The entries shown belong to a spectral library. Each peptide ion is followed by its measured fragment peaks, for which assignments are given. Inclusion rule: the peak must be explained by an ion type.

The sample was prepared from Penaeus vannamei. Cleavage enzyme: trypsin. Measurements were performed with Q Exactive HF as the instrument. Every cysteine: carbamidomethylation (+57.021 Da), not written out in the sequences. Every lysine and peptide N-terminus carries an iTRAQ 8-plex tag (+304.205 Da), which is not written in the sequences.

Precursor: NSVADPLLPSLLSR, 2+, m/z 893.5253
175.119 13 y(1)
201.123 5 int. SL
305.209 14 whole tag
419.253 23 b(1)
488.271 5 b(2)-H2O
506.284 12 b(2)
577.357 5 a(3)
587.340 7 b(3)-H2O
605.355 9 b(3)
632.374 6 y(12)-NH3^2+
655.376 4 y(6)-NH3
672.407 19 y(6)
676.389 6 b(4)
774.388 4 b(5)-NH3
791.419 40 b(5)
885.008 5 precursor-NH3^2+
978.603 5 y(9)-NH3
995.626 100 y(9)
1001.552 7 b(7)
1110.647 5 y(10)
1114.643 5 b(8)
1181.678 9 y(11)
1367.783 7 y(13)
Reliability: almost certain

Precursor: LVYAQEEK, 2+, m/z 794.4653
136.076 19 imm Y
390.299 15 a(1)
418.294 100 b(1)
451.315 46 y(1)
489.369 9 a(2)
517.363 56 b(2)
580.358 10 y(2)
680.430 23 b(3)
709.401 8 y(3)
751.468 15 b(4)
879.525 11 b(5)
908.498 13 y(5)
1008.560 8 b(6)
1071.564 23 y(6)
1137.613 8 b(7)
1170.629 17 y(7)
Reliability: almost certain

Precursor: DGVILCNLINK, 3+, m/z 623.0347
133.043 26 imm C(cam)
305.209 25 whole tag
388.166 16 int. LCN
420.235 30 b(1)
451.316 70 y(1)
477.258 13 b(2)
548.332 30 a(3)
565.358 96 y(2)
576.327 94 b(3)
661.419 10 y(3)-NH3
678.443 43 y(3)
689.411 100 b(4)
802.495 47 b(5)
962.516 12 b(6)
1076.570 32 b(7)
Reliability: almost certain

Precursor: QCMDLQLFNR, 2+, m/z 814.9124
112.087 15 imm R-NH3
158.093 12 y(1)-NH3
175.119 100 y(1)
272.135 20 y(2)-NH3
405.276 19 a(1)
433.269 79 b(1)
436.233 12 y(3)
549.314 17 y(4)
677.375 12 y(5)
790.457 79 y(6)
806.399 16 precursor-NH3^2+
839.365 36 b(4)
905.490 13 y(7)
1080.503 20 b(6)
1196.560 38 y(9)
Reliability: almost certain